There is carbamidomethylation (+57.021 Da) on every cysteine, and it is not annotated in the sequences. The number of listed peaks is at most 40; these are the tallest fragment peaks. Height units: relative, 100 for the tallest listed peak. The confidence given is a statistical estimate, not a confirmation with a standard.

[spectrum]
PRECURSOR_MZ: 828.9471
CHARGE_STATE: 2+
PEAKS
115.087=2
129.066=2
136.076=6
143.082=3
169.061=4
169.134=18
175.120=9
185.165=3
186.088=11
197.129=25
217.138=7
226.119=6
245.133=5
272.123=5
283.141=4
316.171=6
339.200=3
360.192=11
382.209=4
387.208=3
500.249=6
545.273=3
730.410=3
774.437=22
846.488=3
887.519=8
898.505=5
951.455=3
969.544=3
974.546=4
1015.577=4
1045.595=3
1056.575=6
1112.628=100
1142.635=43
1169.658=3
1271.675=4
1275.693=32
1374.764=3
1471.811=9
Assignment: GQPVYPQIGAQVLMR, probability 0.99
Modifications: none; Precursor error: -1.3 ppm; Matched intensity: 73%
Peak labels: y1 at 175.12 | y7 at 774.44 | y8 at 887.52 | y9 at 1015.58 | y10 at 1112.63 | y11 at 1275.69 | y12 at 1374.76 | y13 at 1471.81 | b2 at 186.09 | b3 at 283.14 | b4 at 382.21 | b5 at 545.27 | b2-NH3 at 169.06 | internal GA at 129.07 | internal PV-CO at 169.13 | internal PV at 197.13 | internal LM-CO at 217.14 | internal QP at 226.12 | internal LM at 245.13 | internal PVY at 360.19 | immonium Y at 136.08

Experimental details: Sample origin: Streptomyces rimosus subsp. rimosus. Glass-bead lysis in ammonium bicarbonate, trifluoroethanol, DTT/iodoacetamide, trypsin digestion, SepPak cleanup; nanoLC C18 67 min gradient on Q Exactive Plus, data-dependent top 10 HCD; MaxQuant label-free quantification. Recorded for this sample: material: cells. The proteins were cleaved with trypsin. The peak lists were processed by MaxQuant, which moves fragments of known charge to their 1+ m/z.